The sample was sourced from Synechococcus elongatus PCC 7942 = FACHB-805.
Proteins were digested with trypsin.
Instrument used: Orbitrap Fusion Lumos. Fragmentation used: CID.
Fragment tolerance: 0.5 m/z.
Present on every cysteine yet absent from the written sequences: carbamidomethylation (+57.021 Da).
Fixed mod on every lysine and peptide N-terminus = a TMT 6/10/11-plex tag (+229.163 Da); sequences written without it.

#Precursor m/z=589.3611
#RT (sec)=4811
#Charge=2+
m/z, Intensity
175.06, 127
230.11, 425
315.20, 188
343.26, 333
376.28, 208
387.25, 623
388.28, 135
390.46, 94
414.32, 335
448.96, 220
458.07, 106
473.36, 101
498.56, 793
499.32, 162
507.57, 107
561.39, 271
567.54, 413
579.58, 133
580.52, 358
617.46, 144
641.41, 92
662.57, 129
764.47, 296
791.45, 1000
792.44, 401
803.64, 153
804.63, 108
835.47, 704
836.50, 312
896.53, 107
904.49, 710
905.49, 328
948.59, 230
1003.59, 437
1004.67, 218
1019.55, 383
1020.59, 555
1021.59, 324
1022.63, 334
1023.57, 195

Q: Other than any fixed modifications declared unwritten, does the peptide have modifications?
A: Modifications to report: none.

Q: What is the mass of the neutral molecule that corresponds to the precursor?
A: The m/z less the proton mass (1.00728), all multiplied by 2, is 1176.708 Da.

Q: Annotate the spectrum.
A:
791.45 → b(5)
904.49 → b(6)
835.47 → y(7)
387.25 → y(3)
1003.59 → b(7)
792.44 → b(5) iso1
580.52 → precursor-H2O(2+)
414.32 → b(2)
343.26 → b(1)
905.49 → b(6) iso1
836.50 → y(7) iso1
764.47 → y(6)
561.39 → b(3)
1004.67 → b(7) iso1
315.20 → a(1)
617.46 → y(5)
388.28 → y(3) iso1
175.06 → y(1)

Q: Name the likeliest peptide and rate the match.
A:
* LAFTELVR - 99%

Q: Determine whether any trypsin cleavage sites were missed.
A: No.

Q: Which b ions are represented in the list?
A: b1, b2, b3, b5, b6 and b7.